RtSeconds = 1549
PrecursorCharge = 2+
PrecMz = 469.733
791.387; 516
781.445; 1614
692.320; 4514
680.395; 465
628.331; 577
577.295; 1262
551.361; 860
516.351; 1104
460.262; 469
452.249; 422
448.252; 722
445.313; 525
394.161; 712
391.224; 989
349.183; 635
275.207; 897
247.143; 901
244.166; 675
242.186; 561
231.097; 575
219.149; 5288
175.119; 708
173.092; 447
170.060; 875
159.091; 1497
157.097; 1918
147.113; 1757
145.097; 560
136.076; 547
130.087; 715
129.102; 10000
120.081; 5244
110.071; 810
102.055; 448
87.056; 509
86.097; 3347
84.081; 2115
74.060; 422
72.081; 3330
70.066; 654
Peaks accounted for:
ion	m/z
a2	219.149
imm(F)	120.081
y6	692.320
imm(V)	72.081
y5	577.295
b2	247.143
y4	448.252
y1	175.119
y3	349.183
y7	791.387
imm(E)	102.055
Proposed sequence: FVDEVSSR [confident]
Backbone bonds with an ion: 6 of 7
Neutral mass: 937.451 Da

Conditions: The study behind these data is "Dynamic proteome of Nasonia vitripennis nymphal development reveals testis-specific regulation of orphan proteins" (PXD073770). The sample was prepared from Nasonia vitripennis. Proteolysis was carried out with trypsin. The experiment used Q Exactive HF as its mass spectrometer.